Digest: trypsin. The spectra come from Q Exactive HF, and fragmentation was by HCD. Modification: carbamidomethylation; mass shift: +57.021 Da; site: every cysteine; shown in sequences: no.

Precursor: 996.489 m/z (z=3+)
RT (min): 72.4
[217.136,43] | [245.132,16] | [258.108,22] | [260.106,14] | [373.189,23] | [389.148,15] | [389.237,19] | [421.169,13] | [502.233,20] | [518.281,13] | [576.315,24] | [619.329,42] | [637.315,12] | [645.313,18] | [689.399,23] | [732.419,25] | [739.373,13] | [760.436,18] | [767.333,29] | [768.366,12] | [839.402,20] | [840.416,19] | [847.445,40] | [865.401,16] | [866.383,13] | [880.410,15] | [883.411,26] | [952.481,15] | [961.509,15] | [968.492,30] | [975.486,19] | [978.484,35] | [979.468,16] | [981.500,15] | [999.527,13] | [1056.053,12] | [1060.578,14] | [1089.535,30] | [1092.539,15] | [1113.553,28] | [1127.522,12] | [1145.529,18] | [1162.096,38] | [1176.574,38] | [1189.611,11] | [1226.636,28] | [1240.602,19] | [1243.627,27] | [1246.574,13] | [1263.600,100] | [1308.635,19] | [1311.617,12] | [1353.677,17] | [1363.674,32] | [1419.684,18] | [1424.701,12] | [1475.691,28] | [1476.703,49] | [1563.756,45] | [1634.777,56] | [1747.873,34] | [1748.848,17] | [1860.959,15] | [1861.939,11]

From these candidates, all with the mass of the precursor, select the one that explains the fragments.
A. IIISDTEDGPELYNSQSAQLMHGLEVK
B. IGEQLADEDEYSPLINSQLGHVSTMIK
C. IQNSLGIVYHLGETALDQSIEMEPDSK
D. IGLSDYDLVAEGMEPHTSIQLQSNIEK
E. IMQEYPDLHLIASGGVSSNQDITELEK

Selected: E, IMQEYPDLHLIASGGVSSNQDITELEK.

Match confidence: 99%
Fragment ions: 389.24 [y3+], 518.28 [y4+], 619.33 [y5+], 732.42 [y6+], 847.45 [y7+], 975.49 [y8+], 1089.54 [y9+], 1176.57 [y10+], 1263.60 [y11+], 1419.68 [y13+], 1476.70 [y14+], 1563.76 [y15+], 1634.78 [y16+], 1747.87 [y17+], 1860.96 [y18+], 999.53 [y19++], 1056.05 [y20++], 1113.55 [y21++], 1162.10 [y22++], 1243.63 [y23++], 245.13 [b2+], 373.19 [b3+], 502.23 [b4+], 1127.52 [b9+], 1240.60 [b10+], 1353.68 [b11+], 1424.70 [b12+], 1246.57 [y11-NH3+], 1363.67 [y25-NH3++], 217.14 [a2+], 258.11 [int QE], 260.11 [int MQ], 389.15 [int MQE], 421.17 [int QEY], 576.32 [int PDLHL], 689.40 [int PDLHLI]